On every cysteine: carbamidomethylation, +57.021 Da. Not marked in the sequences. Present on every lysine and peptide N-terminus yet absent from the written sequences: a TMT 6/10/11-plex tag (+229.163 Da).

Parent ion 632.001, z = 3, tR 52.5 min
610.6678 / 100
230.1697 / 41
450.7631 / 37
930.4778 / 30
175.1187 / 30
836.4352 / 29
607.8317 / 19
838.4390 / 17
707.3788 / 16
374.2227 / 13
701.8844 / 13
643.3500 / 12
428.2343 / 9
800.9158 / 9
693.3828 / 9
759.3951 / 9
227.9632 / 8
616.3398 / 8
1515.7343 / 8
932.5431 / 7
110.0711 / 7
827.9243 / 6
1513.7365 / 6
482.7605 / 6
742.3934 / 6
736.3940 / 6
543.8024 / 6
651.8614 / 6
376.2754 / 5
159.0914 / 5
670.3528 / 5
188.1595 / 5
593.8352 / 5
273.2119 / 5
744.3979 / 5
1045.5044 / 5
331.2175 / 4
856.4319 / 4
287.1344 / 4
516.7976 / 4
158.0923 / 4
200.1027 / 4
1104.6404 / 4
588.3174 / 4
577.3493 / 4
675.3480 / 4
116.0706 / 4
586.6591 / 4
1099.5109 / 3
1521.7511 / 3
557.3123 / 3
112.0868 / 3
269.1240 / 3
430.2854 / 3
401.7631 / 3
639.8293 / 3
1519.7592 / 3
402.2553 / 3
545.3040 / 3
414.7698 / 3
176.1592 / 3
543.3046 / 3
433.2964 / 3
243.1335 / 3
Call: M(+15.99)DKDWQAQIER
Match probability: 99%
Alternatives: none
Theoretical neutral mass: 1892.9820 Da; Matched intensity: 47%; Bonds covered: 8 of 10; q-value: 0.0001; Source protein: GTP-binding nuclear protein Ran (Ran, Q9VZ23); Observed mass: 1892.981 Da
Peak identities:
imm R-NH3	112.0868
y(1)-NH3	158.0923
imm W	159.0914
y(1)	175.1187
whole tag	230.1697
y(2)-NH3	287.1344
b(2)-CH4SO	428.2343
b(4)++	482.7605
y(4)	545.3040
internal DKD	588.3174
p-CH4SO+++	610.6678
y(5)	616.3398
b(6)++	639.8293
b(7)++	675.3480
y(9)++	701.8844
y(6)	744.3979
y(10)++	759.3951
y(7)	930.4778
y(8)	1045.5044

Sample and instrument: Sample from Drosophila melanogaster. Conditions of this sample: material: embryos; time: 18-24 h after egg laying; extract: anti-HA immunoprecipitation; mixed conditions: BRWD3-HA IP and Oregon-R control IP, 3 replicates each. Digestion enzyme: trypsin. How were the spectra acquired? On Orbitrap Fusion, using HCD.